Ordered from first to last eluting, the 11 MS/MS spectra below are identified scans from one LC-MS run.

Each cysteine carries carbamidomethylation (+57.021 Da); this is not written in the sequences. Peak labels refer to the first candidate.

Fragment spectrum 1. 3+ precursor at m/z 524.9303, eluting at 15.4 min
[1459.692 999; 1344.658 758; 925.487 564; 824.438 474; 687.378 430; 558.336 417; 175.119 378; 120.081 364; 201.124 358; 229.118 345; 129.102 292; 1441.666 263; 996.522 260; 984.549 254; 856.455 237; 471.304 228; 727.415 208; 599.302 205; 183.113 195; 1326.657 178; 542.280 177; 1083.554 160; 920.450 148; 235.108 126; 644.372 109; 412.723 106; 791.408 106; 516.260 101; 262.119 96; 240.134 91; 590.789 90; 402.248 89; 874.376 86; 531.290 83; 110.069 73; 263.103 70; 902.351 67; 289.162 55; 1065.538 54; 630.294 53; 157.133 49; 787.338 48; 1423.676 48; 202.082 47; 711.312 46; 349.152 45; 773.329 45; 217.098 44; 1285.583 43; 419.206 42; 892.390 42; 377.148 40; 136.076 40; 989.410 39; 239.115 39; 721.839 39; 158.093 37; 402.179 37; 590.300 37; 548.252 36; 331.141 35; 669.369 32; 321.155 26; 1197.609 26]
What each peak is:
175.12: y1 +R
471.30: y4 +PAK
558.34: y5 +S
687.38: y6 +E
824.44: y7 +H
412.72: y7++
925.49: y8 +T
996.52: y9 +A
1083.55: y10 +S
542.28: y10++
599.30: y11++ +N
1344.66: y12 +F
1459.69: y13 +D
229.12: b2 +ID
158.09: y1-NH3
669.37: y6-H2O
1065.54: y10-H2O
590.30: y11-H2O++
590.79: y11-NH3++
1326.66: y12-H2O
721.84: y13-NH3++
630.29: b6-H2O
201.12: a2
202.08: int. NS
235.11: int. DF-CO
239.12: int. TH
262.12: int. FN
263.10: int. DF
331.14: int. FNS-H2O
349.15: int. FNS
377.15: int. DFN
120.08: immonium F
Call: IDFNSATHESPAKR, confident
Chemical formula: C67H105N21O23 | Calculated monoisotopic mass: 1571.7692 Da | Protein's organism: Sordaria macrospora | Precursor neutral mass: 1571.769 Da

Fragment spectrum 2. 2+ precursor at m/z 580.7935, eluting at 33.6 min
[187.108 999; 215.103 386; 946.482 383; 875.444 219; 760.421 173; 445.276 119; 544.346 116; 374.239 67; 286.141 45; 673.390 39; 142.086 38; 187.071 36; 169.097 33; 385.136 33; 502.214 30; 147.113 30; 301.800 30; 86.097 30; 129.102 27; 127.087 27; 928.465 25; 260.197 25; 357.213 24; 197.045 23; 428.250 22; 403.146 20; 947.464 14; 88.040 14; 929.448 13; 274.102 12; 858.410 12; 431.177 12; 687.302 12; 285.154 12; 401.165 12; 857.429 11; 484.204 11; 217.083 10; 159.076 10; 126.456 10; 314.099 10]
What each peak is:
147.11: y1 +K
260.20: y2 +L
374.24: y3 +N
445.28: y4 +A
544.35: y5 +V
673.39: y6 +E
760.42: y7 +S
875.44: y8 +D
946.48: y9 +A
215.10: b2 +DV
286.14: b3 +A
401.17: b4 +D
129.10: y1-H2O
357.21: y3-NH3
428.25: y4-NH3
857.43: y8-H2O
858.41: y8-NH3
928.47: y9-H2O
929.45: y9-NH3
88.04: a1
187.11: a2
159.08: int. AD-CO
187.07: int. AD
217.08: int. SE
274.10: int. ADS
285.15: int. VAN
403.15: int. ADSE
431.18: int. DSEV
86.10: immonium L/I
Call: DVADSEVANLK, confident
Chemical formula: C48H81N13O20 | Calculated monoisotopic mass: 1159.5721 Da | Protein's organism: Sordaria macrospora | Precursor neutral mass: 1159.572 Da

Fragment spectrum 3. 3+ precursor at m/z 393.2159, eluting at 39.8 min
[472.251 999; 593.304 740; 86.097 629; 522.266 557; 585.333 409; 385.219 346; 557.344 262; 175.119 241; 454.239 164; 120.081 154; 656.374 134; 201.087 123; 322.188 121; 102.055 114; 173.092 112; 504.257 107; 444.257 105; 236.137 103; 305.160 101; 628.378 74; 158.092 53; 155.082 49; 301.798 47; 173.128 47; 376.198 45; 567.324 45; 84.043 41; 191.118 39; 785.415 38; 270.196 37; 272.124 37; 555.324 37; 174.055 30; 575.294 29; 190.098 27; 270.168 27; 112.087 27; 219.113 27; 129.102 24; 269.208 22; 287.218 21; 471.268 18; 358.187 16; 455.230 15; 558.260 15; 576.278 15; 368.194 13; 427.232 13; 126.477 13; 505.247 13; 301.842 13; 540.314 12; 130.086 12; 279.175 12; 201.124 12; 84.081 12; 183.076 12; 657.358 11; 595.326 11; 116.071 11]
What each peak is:
175.12: y1 +R
322.19: y2 +F
522.27: y4 +EA
593.30: y5 +A
385.22: b3 +RLD
472.25: b4 +S
585.33: b5 +I
656.37: b6 +A
785.42: b7 +E
158.09: y1-NH3
305.16: y2-NH3
376.20: y3-NH3
504.26: y4-H2O
575.29: y5-H2O
576.28: y5-NH3
368.19: b3-NH3
454.24: b4-H2O
567.32: b5-H2O
444.26: a4
557.34: a5
628.38: a6
173.09: int. AE-CO
173.13: int. SI-CO
183.08: int. AE-H2O
191.12: int. AF-CO
201.09: int. AE
201.12: int. SI
219.11: int. AF
272.12: int. AEA
84.04: immonium E-H2O
86.10: immonium L/I
102.06: immonium E
112.09: immonium R-NH3
120.08: immonium F
Call: RLDSIAEAFR, confident
Chemical formula: C51H84N16O16 | Calculated monoisotopic mass: 1176.6251 Da | Protein's organism: Sordaria macrospora | Precursor neutral mass: 1176.626 Da

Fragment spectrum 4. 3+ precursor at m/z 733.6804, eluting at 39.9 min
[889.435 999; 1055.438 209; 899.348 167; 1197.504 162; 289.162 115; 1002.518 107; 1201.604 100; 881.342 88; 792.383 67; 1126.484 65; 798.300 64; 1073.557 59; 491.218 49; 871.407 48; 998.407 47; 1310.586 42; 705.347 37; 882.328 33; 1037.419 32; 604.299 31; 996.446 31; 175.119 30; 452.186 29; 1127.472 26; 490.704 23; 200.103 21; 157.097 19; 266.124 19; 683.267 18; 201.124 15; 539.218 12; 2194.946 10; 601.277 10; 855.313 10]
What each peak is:
175.12: y1 +R
289.16: y2 +N
491.22: y4 +SD
604.30: y5 +L
705.35: y6 +T
792.38: y7 +S
889.44: y8 +P
1002.52: y9 +L
1073.56: y10 +A
1201.60: y12 +GA
266.12: b2 +HQ
452.19: b4 +DA
539.22: b5 +S
683.27: b7 +GS
798.30: b8 +D
899.35: b9 +T
998.41: b10 +V
1055.44: b11 +G
1126.48: b12 +A
1197.50: b13 +A
1310.59: b14 +L
881.34: b9-H2O
882.33: b9-NH3
490.70: b10-H2O++
1037.42: b11-H2O
157.10: int. VG
200.10: int. GAA
201.12: int. TV
601.28: int. PSTLSD
Call: HQDASGSDTVGAALPSTLSDNR, confident
Chemical formula: C88H143N29O37 | Calculated monoisotopic mass: 2198.0200 Da | Protein's organism: Sordaria macrospora | Precursor neutral mass: 2198.019 Da

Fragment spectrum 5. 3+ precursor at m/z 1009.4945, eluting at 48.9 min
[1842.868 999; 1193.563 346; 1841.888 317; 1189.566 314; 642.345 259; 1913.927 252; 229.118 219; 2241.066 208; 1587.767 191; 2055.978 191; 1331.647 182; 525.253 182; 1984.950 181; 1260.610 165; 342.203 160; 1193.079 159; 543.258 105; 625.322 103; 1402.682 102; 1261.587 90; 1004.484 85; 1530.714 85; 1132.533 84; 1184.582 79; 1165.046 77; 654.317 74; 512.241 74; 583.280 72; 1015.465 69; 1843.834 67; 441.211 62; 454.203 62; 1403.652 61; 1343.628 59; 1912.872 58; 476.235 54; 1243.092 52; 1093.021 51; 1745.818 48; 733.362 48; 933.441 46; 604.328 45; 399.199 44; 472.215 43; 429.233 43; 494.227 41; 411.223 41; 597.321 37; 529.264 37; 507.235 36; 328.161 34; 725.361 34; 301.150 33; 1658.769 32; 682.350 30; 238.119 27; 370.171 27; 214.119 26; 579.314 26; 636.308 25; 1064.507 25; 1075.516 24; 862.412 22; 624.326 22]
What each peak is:
476.24: y4
604.33: y5 +K
733.36: y6 +E
862.41: y7 +E
933.44: y8 +A
1004.48: y9 +A
1075.52: y10 +A
1132.53: y11 +G
1189.57: y12 +G
1260.61: y13 +A
1331.65: y14 +A
1402.68: y15 +A
1530.71: y17 +GA
1587.77: y18 +G
1658.77: y19 +A
1745.82: y20 +S
1842.87: y21 +P
1913.93: y22 +A
1984.95: y23 +A
2055.98: y24 +A
2241.07: y27 +GGA
1193.08: y29++ +GS
229.12: b2 +DL
342.20: b3 +L
429.23: b4 +S
642.35: b6 +NV
1184.58: b14
494.23: y9-NH3++
529.26: y10-H2O++
411.22: b4-H2O
624.33: b6-H2O
625.32: b6-NH3
682.35: b7-NH3
214.12: int. NV
301.15: int. SNV
370.17: int. PSAGG
441.21: int. PSAGGA
Call: DLLSNVGSGGAAAAPSAGGAAAAGGAAAEEKAEEK, confident
Chemical formula: C124H204N38O50 | Calculated monoisotopic mass: 3025.4588 Da | Protein's organism: Sordaria macrospora | Precursor neutral mass: 3025.462 Da

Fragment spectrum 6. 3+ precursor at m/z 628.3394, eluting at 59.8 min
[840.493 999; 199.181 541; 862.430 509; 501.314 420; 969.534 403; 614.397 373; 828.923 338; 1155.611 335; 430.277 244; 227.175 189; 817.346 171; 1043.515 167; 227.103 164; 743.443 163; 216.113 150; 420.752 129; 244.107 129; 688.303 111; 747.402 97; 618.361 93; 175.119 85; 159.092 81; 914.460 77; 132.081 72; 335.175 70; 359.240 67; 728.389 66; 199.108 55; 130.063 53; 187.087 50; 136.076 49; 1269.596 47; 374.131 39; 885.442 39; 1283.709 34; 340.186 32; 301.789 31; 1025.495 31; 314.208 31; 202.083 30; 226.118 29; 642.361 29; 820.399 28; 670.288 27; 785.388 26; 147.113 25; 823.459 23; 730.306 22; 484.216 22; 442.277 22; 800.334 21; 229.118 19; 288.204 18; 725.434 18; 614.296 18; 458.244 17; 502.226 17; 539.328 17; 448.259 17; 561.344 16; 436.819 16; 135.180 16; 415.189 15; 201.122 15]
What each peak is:
175.12: y1 +R
288.20: y2 +I
359.24: y3 +A
430.28: y4 +A
501.31: y5 +A
614.40: y6 +L
743.44: y7 +E
840.49: y8 +P
420.75: y8++
969.53: y9 +E
1155.61: y10 +W
1283.71: y11 +K
642.36: y11++
828.92: y15++
227.18: b2 +LL
314.21: b3 +S
728.39: b7
914.46: b8 +W
1043.52: b9 +E
1269.60: b11 +PE
725.43: y7-H2O
823.46: y8-NH3
820.40: y15-NH3++
1025.50: b9-H2O
199.18: a2
199.11: int. EP-CO
201.12: int. LS
202.08: int. SN
227.10: int. EP
340.19: int. PEL
374.13: int. SNGD
159.09: immonium W
Call: LLSNGDKWEPELAAAIR, confident
Chemical formula: C84H135N23O26 | Calculated monoisotopic mass: 1881.9949 Da | Protein's organism: Sordaria macrospora | Precursor neutral mass: 1881.996 Da

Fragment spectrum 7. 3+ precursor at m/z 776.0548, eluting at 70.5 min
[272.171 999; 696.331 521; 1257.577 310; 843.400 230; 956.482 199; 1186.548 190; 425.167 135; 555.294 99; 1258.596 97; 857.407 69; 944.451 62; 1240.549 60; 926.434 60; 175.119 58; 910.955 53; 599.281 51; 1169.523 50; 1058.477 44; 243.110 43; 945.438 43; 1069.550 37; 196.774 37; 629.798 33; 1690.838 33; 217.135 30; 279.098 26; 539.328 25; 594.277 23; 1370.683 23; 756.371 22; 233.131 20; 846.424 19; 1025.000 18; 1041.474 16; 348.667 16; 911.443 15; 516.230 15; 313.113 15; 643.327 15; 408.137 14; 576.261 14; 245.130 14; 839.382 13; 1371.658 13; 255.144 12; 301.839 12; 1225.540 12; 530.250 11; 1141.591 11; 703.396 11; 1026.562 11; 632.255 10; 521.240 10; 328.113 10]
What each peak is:
175.12: y1 +R
272.17: y2 +P
599.28: y5 +PDD
696.33: y6 +P
348.67: y6++
843.40: y7 +F
956.48: y8 +L
1069.55: y9 +I
245.13: b2 +FP
555.29: b6
756.37: b8 +SN
857.41: b9 +T
944.45: b10 +S
1058.48: b11 +N
1186.55: b12 +Q
1257.58: b13 +A
1370.68: b14 +I
255.14: y2-NH3
926.43: b10-H2O
1041.47: b11-NH3
1169.52: b12-NH3
1240.55: b13-NH3
217.14: a2
243.11: int. NQ
328.11: int. PDD
425.17: int. PPDD
Call: FPGPGVSNTSNQAILFPPDDPR, confident
Chemical formula: C104H156N28O33 | Calculated monoisotopic mass: 2325.1390 Da | Protein's organism: Sordaria macrospora | Precursor neutral mass: 2325.143 Da

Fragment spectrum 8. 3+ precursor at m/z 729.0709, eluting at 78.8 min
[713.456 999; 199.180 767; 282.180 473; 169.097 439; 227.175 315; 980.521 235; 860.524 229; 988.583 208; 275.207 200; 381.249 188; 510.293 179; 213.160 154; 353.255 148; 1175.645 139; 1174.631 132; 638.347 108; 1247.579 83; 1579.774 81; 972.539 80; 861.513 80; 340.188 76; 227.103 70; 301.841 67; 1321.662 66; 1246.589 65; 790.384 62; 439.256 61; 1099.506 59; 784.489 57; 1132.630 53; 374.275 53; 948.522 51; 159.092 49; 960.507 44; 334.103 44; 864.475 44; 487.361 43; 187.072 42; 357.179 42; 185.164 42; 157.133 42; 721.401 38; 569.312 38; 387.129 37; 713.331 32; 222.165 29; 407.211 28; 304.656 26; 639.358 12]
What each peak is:
275.21: y2 +KK
374.28: y3 +V
487.36: y4 +L
713.46: y6 +PE
860.52: y7 +F
988.58: y8 +Q
1174.63: y10 +GE
1321.66: y11 +M[+15.9949]
227.18: b2 +IL
199.18: a2
169.10: int. PA
185.16: int. LV-CO
187.07: int. GE
213.16: int. LV
227.10: int. PE
282.18: int. LPA
340.19: int. PEL
357.18: int. VEQ
381.25: int. PALV
439.26: int. PELV
510.29: int. PALVE
638.35: int. PALVEQ
Call: ILPALVEQM[+15.9949]GEQFPELVKK, confident
Chemical formula: C100H165N23O29S | Calculated monoisotopic mass: 2184.1864 Da | Protein's organism: Sordaria macrospora | Precursor neutral mass: 2184.191 Da

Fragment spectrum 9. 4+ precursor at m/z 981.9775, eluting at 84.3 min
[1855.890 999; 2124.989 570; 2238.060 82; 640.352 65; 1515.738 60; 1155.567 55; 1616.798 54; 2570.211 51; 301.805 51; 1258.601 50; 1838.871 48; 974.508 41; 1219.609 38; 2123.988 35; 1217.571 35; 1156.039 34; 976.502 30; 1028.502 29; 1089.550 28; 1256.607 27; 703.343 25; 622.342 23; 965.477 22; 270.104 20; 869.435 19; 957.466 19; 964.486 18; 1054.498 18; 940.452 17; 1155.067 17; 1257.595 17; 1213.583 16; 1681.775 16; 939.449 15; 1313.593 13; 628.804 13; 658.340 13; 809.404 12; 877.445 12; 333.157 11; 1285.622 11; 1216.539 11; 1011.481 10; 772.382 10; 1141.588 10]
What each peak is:
640.35: y5
1515.74: y12
1855.89: y15 +PGW
2124.99: y18 +PGD
2238.06: y19 +L
1155.07: y20++ +A
2570.21: y22 +NF
1285.62: y22++
658.34: b6
772.38: b7 +N
957.47: b9 +NA
1028.50: b10 +A
1141.59: b11 +L
1256.61: b12 +D
628.80: b12++
1616.80: b15 +VNF
622.34: y5-H2O
1838.87: y15-NH3
1054.50: y18-NH3++
1219.61: y21-H2O++
939.45: b9-H2O
940.45: b9-NH3
1011.48: b10-NH3
333.16: int. NFA
Call: EATKEVNNAALDVNFALPGDPGWPLNQMYEPPRDR, probable
Chemical formula: C173H262N48O55S | Calculated monoisotopic mass: 3923.8901 Da | Protein's organism: Sordaria macrospora | Precursor neutral mass: 3923.881 Da

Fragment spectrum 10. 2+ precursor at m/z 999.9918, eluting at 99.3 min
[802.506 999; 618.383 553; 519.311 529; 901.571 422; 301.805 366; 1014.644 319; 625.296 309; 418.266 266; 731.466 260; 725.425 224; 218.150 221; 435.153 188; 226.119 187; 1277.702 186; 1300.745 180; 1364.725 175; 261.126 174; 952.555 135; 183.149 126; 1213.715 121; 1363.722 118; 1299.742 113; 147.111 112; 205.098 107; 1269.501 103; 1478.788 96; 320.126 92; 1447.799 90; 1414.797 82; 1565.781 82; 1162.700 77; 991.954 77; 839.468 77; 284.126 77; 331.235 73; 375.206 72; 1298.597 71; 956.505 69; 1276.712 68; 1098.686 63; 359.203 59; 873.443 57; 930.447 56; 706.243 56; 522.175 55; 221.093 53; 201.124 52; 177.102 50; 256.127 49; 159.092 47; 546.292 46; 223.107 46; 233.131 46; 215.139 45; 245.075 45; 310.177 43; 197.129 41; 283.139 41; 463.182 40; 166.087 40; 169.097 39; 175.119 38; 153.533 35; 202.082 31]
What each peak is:
147.11: y1 +K
218.15: y2 +A
331.24: y3 +L
418.27: y4 +S
519.31: y5 +T
618.38: y6 +V
731.47: y7 +I
802.51: y8 +A
901.57: y9 +V
1014.64: y10 +L
1276.71: y12 +DM[+15.9949]
205.10: b2 +FG
320.13: b3 +D
435.15: b4 +D
522.18: b5 +S
201.12: y2-NH3
706.24: b7-NH3
177.10: a2
202.08: int. SN
233.13: int. M[+15.9949]L-CO
261.13: int. M[+15.9949]L
463.18: int. SDM[+15.9949]L
Call: FGDDSNSDM[+15.9949]LVAIVTSLAK, confident
Chemical formula: C85H139N21O32S | Calculated monoisotopic mass: 1997.9616 Da | Protein's organism: Sordaria macrospora | Precursor neutral mass: 1997.969 Da

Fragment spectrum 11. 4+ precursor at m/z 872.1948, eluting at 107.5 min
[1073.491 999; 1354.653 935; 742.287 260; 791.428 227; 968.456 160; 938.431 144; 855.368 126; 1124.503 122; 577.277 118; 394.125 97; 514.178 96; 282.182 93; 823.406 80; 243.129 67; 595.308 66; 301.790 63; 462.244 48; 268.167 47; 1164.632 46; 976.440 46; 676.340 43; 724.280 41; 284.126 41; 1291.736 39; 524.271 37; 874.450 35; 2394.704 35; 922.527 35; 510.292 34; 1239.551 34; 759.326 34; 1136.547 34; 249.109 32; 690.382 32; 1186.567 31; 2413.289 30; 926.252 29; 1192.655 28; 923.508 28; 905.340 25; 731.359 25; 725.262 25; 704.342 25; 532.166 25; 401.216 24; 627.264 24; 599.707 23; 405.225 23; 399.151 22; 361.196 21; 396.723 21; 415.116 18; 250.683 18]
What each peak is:
401.22: y3 +PER
976.44: y9
1073.49: y10 +P
1186.57: y11 +L
1354.65: y13 +PA
243.13: b2 +EI
510.29: b5 +PVA
1164.63: b11
2413.29: b23
268.17: int. PVA
282.18: int. LPA
284.13: int. PAD
399.15: int. PADD
514.18: int. PADDD
595.31: int. PVAPET
627.26: int. PADDDL
Call: EIPVAPETITLPADDDLDLLPALPASDNTSPER, probable
Chemical formula: C152H245N37O56 | Calculated monoisotopic mass: 3484.7461 Da | Protein's organism: Sordaria macrospora | Precursor neutral mass: 3484.750 Da

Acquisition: The analysed material came from Sordaria macrospora. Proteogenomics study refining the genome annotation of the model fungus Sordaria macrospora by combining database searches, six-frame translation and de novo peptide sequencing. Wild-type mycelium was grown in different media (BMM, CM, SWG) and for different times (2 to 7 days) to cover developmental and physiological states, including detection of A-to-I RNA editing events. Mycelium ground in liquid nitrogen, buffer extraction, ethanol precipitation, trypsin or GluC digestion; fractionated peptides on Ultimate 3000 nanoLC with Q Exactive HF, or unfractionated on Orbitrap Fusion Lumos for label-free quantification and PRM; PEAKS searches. The sample: strain: R19027 (wild type); genotype: wild type; genome: PRJNA391581; material: mycelium; time: 7 days; medium: BMM liquid medium; method: trypsin digestion, pH 8. For digestion, trypsin was used.